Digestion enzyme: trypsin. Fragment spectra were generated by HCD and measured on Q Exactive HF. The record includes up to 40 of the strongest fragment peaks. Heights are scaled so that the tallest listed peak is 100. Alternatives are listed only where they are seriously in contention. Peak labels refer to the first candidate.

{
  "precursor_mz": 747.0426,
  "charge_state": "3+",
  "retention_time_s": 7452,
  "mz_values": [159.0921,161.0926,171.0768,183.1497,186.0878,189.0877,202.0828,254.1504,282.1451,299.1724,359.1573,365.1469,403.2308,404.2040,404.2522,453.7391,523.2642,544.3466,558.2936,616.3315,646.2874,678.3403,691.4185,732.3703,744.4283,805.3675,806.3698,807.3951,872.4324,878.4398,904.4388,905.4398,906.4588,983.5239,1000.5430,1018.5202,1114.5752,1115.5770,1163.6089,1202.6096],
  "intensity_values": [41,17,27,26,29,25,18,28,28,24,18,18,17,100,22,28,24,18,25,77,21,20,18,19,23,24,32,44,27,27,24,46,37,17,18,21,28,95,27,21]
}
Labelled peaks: [(404.25, "y4"), (616.33, "y6"), (744.43, "y7"), (1000.54, "y9"), (1163.61, "y10"), (732.37, "y12++"), (186.09, "b2"), (299.17, "b3"), (983.52, "y9-NH3"), (1018.52, "y17-H2O++"), (282.15, "b3-NH3"), (646.29, "b6-NH3"), (872.43, "b8-H2O"), (365.15, "internal-SNY"), (159.09, "immonium W")]
Candidate: QGISNYLNWYQQKPDGTVK
Match confidence: highly likely
Other candidates: none in contention
Molecular formula: C101H151N27O31
Matched intensity: 34%
Bonds covered: 8 of 18
Measured neutral mass: 2238.106 Da